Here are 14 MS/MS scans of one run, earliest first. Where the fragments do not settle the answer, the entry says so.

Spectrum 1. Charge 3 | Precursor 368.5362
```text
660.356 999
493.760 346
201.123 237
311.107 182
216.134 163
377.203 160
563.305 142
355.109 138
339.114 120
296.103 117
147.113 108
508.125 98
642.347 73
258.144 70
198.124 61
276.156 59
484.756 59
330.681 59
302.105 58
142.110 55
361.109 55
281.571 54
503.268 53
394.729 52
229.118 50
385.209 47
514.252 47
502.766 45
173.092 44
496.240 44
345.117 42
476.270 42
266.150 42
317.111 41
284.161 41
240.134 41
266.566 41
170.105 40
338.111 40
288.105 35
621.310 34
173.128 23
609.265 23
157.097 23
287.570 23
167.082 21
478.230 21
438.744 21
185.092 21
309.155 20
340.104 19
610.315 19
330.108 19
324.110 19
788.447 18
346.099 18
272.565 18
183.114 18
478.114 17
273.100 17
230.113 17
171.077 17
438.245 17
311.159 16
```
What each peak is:
mz,ion
147.113,y1
157.097,int(PS-CO)
167.082,int(PS-H2O)
185.092,int(PS)
198.124,int(SK-H2O)
201.123,a2
216.134,int(SK)
229.118,b2
258.144,y2-H2O
266.150,int(PSV-H2O)
276.156,y2
284.161,int(PSV)
330.681,y6 2+
377.203,y3
385.209,int(PSVT)
394.729,y7 2+
438.245,y8 2+
476.270,y4
493.760,y9-H2O 2+
502.766,y9 2+
503.268,y9 2+ iso1
514.252,int(PSVTE)
563.305,y5
610.315,b6-H2O
642.347,y6-H2O
660.356,y6
788.447,y7
Sequence: VESKPSVTEK, probability 0.99
Mods: none
Precursor mass error: -0.2 ppm

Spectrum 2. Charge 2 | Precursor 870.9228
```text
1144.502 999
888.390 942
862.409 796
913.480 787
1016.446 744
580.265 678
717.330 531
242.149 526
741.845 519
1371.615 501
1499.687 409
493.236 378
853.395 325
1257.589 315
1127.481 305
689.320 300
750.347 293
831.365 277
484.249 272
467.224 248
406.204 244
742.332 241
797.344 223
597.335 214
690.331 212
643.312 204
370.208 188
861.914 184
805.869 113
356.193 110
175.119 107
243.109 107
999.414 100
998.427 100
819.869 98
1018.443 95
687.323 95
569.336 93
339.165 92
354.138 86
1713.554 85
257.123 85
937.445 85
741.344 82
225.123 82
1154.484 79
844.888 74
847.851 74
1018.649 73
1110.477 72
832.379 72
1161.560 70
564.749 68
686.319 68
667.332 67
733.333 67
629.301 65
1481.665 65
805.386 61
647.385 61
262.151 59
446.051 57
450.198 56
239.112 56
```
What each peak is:
mz,ion
175.119,y1
225.123,b2-NH3
242.149,b2
243.109,int(QN)
257.123,int(QQ)
262.151,y2
356.193,int(QNL)
370.208,b3
406.204,y4
467.224,b4-NH3
484.249,b4
493.236,y5
569.336,a5
580.265,y6
597.335,b5
629.301,y12 2+
686.319,y13 2+
717.330,y7
741.344,y14-H2O 2+
741.845,y14-NH3 2+
750.347,y14 2+
805.869,y15-NH3 2+
831.365,y8
861.914,precursor-H2O 2+
862.409,precursor-NH3 2+
888.390,y9
998.427,y10-H2O
999.414,y10-NH3
1016.446,y10
1127.481,y11-NH3
1144.502,y11
1161.560,b10
1257.589,y12
1371.615,y13
1481.665,y14-H2O
1499.687,y14
Sequence: LQQNLQQGNHSSGSSR, probability 0.99
Mods: none
Precursor mass error: +0.6 ppm

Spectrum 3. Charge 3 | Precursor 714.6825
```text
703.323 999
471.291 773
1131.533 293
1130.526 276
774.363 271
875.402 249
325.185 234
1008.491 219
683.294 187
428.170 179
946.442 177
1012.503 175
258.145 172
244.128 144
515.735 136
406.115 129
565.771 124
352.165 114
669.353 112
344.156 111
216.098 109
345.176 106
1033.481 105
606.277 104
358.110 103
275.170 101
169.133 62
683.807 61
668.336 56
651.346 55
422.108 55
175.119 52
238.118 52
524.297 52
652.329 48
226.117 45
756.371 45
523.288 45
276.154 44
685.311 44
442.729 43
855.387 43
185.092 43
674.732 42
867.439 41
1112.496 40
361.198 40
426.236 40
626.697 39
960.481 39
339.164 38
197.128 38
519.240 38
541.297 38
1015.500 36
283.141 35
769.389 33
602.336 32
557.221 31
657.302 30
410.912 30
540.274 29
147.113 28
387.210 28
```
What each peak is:
mz,ion
147.113,y1
169.133,int(PV-CO)
185.092,int(PS)
197.128,int(PV)
216.098,int(QS)
226.117,b2-H2O
244.128,b2
258.145,y2-H2O
276.154,y2
325.185,int(PVQ)
344.156,int(QSQ)
345.176,b3
352.165,y7 2+
426.236,int(TPVQ)
442.729,b8 2+
519.240,y5
523.288,b5-H2O
540.274,int(PVQSQ)
541.297,b5
557.221,int(PSGADE)
565.771,y12 2+
606.277,y6
651.346,b6-H2O
652.329,b6-NH3
668.336,int(PVQSQQ)
669.353,b6
685.311,y7-H2O
703.323,y7
774.363,y8
875.402,y9
946.442,y10
1012.503,b9
1033.481,y11
1130.526,y12
1131.533,y12 iso1
Sequence: DKTPVQSQQPSATAPSGADEK, probability 0.99
Mods: none
Precursor mass error: +0.9 ppm

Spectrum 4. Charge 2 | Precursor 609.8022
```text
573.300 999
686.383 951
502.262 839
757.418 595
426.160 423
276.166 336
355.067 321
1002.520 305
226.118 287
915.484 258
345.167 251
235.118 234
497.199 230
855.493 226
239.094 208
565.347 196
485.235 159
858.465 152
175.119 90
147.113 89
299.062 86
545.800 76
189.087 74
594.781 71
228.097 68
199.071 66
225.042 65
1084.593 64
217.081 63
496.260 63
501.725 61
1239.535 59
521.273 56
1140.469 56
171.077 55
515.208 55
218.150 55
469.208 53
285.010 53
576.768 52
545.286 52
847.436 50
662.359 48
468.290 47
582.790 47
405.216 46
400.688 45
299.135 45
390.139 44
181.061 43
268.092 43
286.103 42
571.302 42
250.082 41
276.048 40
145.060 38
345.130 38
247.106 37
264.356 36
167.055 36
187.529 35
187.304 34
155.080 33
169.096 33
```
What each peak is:
mz,ion
145.060,int(SG)
169.096,int(AP)
175.119,y1
189.087,a2
199.071,b2-H2O
217.081,b2
276.166,y2
286.103,b3-H2O
485.235,y4-NH3
502.262,y4
515.208,b6-H2O
545.286,y11 2+
573.300,y5
686.383,y6
757.418,y7
858.465,y8
915.484,y9
1002.520,y10
Sequence: ESSGTALAPETR, probability 0.99
Mods: none
Precursor mass error: +0.9 ppm

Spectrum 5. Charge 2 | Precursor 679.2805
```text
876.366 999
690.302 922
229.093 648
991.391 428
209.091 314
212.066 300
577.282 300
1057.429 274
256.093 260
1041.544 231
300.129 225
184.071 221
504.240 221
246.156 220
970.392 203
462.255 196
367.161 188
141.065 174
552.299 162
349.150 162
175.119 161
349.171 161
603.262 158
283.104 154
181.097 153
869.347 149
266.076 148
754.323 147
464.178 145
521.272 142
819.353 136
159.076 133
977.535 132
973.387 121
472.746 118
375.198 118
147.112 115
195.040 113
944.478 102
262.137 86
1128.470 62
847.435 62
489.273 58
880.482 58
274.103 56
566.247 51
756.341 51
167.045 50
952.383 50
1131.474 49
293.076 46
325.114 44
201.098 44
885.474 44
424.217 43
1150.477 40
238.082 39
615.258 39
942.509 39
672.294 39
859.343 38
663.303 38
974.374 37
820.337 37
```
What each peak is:
mz,ion
141.065,int(GT-H2O)
159.076,int(GT)
175.119,y1
181.097,a2
209.091,b2
246.156,y2
256.093,int(GTD-H2O)
274.103,int(GTD)
349.150,b4-H2O
367.161,b4
375.198,y3
464.178,b5-H2O
504.240,y4
672.294,y6-H2O
690.302,y6
819.353,y7
859.343,y8-NH3
876.366,y8
973.387,y9-H2O
974.374,y9-NH3
991.391,y9
Sequence: [Gln->pyro-Glu]-QPGTDGEGEEEAR, probability 0.99
Mods: cyclisation to pyroglutamate on the N-terminus
Precursor mass error: +2.6 ppm

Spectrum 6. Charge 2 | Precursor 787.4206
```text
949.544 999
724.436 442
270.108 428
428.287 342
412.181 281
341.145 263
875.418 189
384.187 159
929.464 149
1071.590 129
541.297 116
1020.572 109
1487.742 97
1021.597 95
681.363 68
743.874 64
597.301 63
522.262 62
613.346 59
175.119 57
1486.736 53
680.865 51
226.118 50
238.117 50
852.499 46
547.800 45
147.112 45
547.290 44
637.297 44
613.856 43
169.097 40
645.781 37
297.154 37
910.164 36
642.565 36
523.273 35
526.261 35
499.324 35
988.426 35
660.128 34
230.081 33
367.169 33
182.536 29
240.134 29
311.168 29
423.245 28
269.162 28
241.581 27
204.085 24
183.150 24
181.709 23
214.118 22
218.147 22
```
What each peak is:
mz,ion
147.112,y1
169.097,int(AP)
214.118,b3
218.147,y2
226.118,int(APG)
240.134,int(AAP)
270.108,int(PGD)
297.154,int(AAPG)
311.168,b4
341.145,int(PGDA)
412.181,int(PGDAA)
428.287,y4
499.324,y5
680.865,y16 2+
681.363,y16 2+ iso1
724.436,y8
852.499,y10
929.464,b12-H2O
949.544,y11
1020.572,y12
Sequence: GGVPGDAAPGAPGAAPLAK, probability 0.99
Mods: none
Precursor mass error: +0.4 ppm

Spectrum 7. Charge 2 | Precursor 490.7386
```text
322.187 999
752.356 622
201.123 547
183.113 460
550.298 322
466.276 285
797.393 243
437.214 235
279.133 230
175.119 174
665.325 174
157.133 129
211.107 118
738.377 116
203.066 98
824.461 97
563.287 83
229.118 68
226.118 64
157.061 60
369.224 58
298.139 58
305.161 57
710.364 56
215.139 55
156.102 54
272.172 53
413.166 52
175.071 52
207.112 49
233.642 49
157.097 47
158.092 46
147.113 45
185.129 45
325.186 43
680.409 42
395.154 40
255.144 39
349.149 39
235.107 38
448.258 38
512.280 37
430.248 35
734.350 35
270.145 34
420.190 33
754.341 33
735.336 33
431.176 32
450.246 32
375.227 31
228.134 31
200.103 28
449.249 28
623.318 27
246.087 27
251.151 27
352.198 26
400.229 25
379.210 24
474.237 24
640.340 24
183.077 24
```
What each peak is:
mz,ion
158.092,y1-NH3
175.071,int(SD-CO)
175.119,y1
201.123,a2
203.066,int(SD)
211.107,b2-H2O
229.118,b2
298.139,b3-H2O
305.161,y2-NH3
322.187,y2
413.166,b4-H2O
420.190,y3-NH3
431.176,b4
437.214,y3
550.298,y4
665.325,y5
734.350,y6-H2O
735.336,y6-NH3
752.356,y6
Sequence: EVSDLDFR, probability 0.65; DLSDLDFR, probability 0.30
Another sequence also explains some of the peaks.

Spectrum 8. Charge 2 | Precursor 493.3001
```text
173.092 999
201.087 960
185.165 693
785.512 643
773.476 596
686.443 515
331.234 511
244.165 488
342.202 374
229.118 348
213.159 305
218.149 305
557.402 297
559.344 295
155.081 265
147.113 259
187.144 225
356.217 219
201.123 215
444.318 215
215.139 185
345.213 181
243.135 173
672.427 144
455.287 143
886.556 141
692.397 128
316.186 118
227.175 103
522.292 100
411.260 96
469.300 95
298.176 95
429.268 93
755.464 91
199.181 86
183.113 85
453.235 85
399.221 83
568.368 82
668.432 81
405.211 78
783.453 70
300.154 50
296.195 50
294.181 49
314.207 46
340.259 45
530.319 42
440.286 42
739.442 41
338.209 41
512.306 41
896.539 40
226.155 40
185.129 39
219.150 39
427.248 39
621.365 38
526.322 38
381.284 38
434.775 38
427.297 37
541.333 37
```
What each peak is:
mz,ion
147.113,y1
173.092,a2
185.129,int(LA)
199.181,int(LI-CO)
201.087,b2
201.123,y2-NH3
215.139,int(EL-CO)
218.149,y2
227.175,int(LI)
229.118,int(EV)
243.135,int(EL)
300.154,b3
314.207,y3-NH3
331.234,y3
338.209,int(ELI-H2O)
340.259,int(LIL)
342.202,int(VEL)
356.217,int(ELI)
444.318,y4
455.287,int(VELI)
469.300,int(ELIL)
557.402,y5
668.432,y6-H2O
686.443,y6
785.512,y7
896.539,y8-H2O
Sequence: AEVELILAK, probability 0.99
Mods: none
Precursor mass error: +0.1 ppm

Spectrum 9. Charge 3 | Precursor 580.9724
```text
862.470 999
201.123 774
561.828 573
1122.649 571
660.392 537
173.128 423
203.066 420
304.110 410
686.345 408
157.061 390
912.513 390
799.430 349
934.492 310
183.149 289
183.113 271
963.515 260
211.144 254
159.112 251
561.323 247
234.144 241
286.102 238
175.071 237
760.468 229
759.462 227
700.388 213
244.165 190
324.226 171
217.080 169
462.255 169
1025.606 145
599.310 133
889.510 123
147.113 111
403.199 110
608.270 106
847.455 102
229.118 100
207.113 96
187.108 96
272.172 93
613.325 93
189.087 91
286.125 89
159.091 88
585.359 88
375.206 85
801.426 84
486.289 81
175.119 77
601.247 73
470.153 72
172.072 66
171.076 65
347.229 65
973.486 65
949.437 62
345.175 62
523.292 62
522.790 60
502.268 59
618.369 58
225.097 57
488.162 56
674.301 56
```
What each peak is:
mz,ion
147.113,y1
175.071,a2
203.066,b2
234.144,y2
286.102,b3-H2O
304.110,b3
324.226,int(IPL)
345.175,y3-H2O
462.255,y4
488.162,b5-H2O
561.828,y10 2+
599.310,y5
601.247,b6-H2O
618.369,y11 2+
686.345,y6
799.430,y7
912.513,y8
1025.606,y9
1122.649,y10
Sequence: SDTSDIPLLLSHVESK, probability 0.99
Mods: none
Precursor mass error: +0.7 ppm

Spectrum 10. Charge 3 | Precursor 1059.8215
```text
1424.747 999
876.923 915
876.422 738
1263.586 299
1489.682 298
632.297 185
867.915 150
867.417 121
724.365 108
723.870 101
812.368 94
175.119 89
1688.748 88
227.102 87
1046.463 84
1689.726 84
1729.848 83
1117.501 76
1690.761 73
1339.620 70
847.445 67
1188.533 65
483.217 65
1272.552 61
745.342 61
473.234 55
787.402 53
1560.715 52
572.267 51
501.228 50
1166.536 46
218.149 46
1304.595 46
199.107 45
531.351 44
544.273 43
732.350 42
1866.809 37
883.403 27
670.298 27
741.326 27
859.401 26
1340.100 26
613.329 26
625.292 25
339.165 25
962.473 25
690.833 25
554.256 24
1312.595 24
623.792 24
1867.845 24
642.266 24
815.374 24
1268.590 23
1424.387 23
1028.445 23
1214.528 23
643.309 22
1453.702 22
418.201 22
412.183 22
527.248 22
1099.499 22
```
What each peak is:
mz,ion
218.149,y2
473.234,y9-NH3 2+
483.217,b6-H2O
501.228,b6
531.351,y5
544.273,a7
554.256,b7-H2O
572.267,b7
625.292,b8-H2O
632.297,y12 2+
643.309,b8
745.342,y14 2+
847.445,y8
962.473,y9
1166.536,y11
1263.586,y12
1312.595,b15
1489.682,y14
1560.715,y15
1688.748,b19
1690.761,y16-NH3
Sequence: ASDGGLAAGSSAMHVASFAPEPCTDNSDSLIAK, probability 0.90
Mods: none
Precursor mass error: +1.1 ppm

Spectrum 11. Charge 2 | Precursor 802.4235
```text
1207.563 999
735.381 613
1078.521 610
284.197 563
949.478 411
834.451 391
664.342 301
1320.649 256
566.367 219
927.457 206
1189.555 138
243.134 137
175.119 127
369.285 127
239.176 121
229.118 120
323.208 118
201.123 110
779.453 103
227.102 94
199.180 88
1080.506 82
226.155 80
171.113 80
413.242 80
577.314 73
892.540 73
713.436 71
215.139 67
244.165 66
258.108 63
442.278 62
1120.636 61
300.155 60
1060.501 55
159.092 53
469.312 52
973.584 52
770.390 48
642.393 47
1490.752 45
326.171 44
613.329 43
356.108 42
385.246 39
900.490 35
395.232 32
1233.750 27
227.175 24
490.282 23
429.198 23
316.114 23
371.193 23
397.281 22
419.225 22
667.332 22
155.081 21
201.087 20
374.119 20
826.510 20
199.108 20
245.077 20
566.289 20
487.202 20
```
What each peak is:
mz,ion
171.113,b2
175.119,y1
199.180,int(LI-CO)
215.139,int(IE-CO)
227.175,int(LI)
243.134,int(IE)
245.077,int(ED)
284.197,b3
356.108,int(EED-H2O)
369.285,a4
374.119,int(EED)
397.281,b4
413.242,int(GLIE)
487.202,int(IEED)
490.282,y4
577.314,y5
664.342,y6
735.381,y7
770.390,b7
834.451,y8
949.478,y9
1060.501,y10-H2O
1078.521,y10
1189.555,y11-H2O
1207.563,y11
1320.649,y12
1490.752,y14
Sequence: LGLIEEDVASSCVLR, probability 0.99
Mods: none
Precursor mass error: +2.3 ppm

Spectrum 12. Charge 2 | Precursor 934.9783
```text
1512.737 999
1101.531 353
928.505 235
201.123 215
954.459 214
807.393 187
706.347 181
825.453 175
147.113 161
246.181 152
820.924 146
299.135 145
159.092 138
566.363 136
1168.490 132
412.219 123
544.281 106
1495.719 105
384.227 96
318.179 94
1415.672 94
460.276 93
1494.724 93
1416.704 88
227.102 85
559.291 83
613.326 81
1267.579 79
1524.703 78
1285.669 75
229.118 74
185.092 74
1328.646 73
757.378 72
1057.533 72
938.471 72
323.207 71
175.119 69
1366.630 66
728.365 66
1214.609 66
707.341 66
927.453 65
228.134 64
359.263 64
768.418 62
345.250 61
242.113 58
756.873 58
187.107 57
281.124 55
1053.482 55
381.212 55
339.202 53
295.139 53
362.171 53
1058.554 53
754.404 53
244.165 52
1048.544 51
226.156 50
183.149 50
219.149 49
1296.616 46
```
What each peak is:
mz,ion
147.113,y1
185.092,int(PS)
201.123,a2
226.156,int(KP)
228.134,int(NI)
229.118,b2
246.181,y2
281.124,int(PSN-H2O)
299.135,int(PSN)
339.202,b3-H2O
345.250,y3
412.219,int(PSNI)
460.276,y4
559.291,int(PSNIF)
706.347,y6
756.873,y13 2+
757.378,y13 2+ iso1
768.418,b7
807.393,y7
820.924,y14 2+
954.459,y8
1101.531,y9
1214.609,y10
1328.646,y11
1415.672,y12
1494.724,y13-H2O
1495.719,y13-NH3
1512.737,y13
1524.703,b13
Sequence: DLKPSNIFFTMDDVVK, probability 0.99
Mods: none
Precursor mass error: +1.6 ppm

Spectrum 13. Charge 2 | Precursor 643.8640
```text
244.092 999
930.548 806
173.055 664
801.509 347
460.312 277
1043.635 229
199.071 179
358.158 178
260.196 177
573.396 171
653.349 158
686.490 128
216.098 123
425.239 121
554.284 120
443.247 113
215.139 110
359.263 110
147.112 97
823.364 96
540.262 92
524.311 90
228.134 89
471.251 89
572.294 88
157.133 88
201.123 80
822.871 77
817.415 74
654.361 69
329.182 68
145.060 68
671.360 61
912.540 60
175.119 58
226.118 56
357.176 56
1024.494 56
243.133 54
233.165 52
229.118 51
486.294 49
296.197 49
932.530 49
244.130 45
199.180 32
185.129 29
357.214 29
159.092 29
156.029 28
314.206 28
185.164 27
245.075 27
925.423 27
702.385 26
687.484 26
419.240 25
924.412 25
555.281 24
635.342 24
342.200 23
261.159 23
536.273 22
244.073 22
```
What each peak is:
mz,ion
145.060,a2
147.112,y1
157.133,int(AI-CO)
173.055,b2
185.129,int(AI)
201.123,int(TV)
215.139,int(IT)
216.098,a3
229.118,int(DI)
243.133,int(IE)
244.092,b3
245.075,int(ED)
260.196,y2
296.197,int(ITV-H2O)
314.206,int(ITV)
329.182,a4
342.200,int(DII)
357.176,b4
358.158,int(IED)
359.263,y3
443.247,int(DIIT)
460.312,y4
573.396,y5
801.509,y7
912.540,y8-H2O
930.548,y8
1043.635,y9
Sequence: DGAIEDIITVLK, probability 0.99
Mods: none
Precursor mass error: +0.4 ppm

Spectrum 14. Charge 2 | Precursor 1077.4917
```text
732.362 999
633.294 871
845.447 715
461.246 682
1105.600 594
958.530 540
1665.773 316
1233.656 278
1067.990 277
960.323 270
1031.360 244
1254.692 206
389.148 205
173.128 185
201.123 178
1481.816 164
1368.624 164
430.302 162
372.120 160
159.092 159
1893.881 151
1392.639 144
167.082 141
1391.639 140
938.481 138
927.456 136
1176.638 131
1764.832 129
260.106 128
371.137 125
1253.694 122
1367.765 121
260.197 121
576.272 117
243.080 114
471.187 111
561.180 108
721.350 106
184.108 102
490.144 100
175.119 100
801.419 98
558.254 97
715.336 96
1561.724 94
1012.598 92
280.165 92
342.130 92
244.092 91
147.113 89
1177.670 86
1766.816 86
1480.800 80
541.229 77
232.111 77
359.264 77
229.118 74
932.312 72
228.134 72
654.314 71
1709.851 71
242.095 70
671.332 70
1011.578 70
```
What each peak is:
mz,ion
175.119,y1
201.123,int(EV-CO)
229.118,int(EV)
244.092,int(GDA)
260.106,int(VCG)
389.148,int(EVCG)
461.246,y4
576.272,y5
633.294,y6
715.336,y7-NH3
732.362,y7
845.447,y8
958.530,y9
960.323,b9-H2O
1031.360,b10-H2O
1105.600,y10
1176.638,y11
1233.656,y12
Sequence: [Gln->pyro-Glu]-QM[Oxidation]EVCEVCGAFLIVGDAQSR, probability 0.99
Mods: cyclisation to pyroglutamate on the N-terminus and oxidation on M2
Precursor mass error: +4.5 ppm

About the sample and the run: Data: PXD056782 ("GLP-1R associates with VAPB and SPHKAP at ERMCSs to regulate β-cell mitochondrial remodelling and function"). Sample source (organism): Rattus norvegicus. The sample: material: beta cell line (insulinoma cells); extract: anti-FLAG co-immunoprecipitate, on-bead tryptic digest. The peptides result from digestion with trypsin. The peptide ions were fragmented by HCD; the mass spectrometer was Q Exactive.